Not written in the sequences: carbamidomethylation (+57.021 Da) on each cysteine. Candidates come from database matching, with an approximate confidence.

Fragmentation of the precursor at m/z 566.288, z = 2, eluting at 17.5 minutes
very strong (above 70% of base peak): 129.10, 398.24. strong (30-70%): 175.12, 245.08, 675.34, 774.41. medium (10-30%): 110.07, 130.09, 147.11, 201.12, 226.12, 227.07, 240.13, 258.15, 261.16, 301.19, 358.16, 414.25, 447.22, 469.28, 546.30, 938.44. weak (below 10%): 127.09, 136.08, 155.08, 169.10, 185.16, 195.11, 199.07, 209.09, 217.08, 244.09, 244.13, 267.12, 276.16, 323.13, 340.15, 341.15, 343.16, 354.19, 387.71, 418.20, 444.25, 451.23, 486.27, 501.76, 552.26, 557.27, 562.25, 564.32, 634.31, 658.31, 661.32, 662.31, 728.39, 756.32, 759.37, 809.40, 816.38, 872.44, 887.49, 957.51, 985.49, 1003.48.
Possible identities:
1) KNDLVDADNK [high, 98%]
Chemical formula: C46H78N14O19
Explained intensity: 33%
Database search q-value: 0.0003
Measured neutral mass: 1130.561 Da
Order taken from the database: N2-D3, A7-D8
Labelled peaks:
| m/z | ion |
|---|---|
| 129.10 | y(1)-H2O |
| 774.41 | y(7) |
| 147.11 | y(1) |
| 130.09 | y(1)-NH3 |
| 226.12 | b(2)-NH3 |
| 261.16 | y(2) |
| 447.22 | y(4) |
| 557.27 | precursor-H2O^2+ |
| 1003.48 | y(9) |
| 562.25 | y(5) |
| 244.13 | y(2)-NH3 |
| 387.71 | y(7)^2+ |
| 661.32 | y(6) |
| 343.16 | internal NDL |
| 341.15 | b(3)-NH3 |

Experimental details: The biological source of the sample is Homo sapiens. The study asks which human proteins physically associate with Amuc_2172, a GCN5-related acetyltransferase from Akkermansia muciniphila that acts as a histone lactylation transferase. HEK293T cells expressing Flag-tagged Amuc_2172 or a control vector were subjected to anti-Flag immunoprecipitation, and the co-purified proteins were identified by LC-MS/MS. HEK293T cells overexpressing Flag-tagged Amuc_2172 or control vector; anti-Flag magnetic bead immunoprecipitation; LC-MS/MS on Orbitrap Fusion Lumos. The sample was digested using trypsin. Mass spectrometer Orbitrap Fusion Lumos, fragmentation HCD.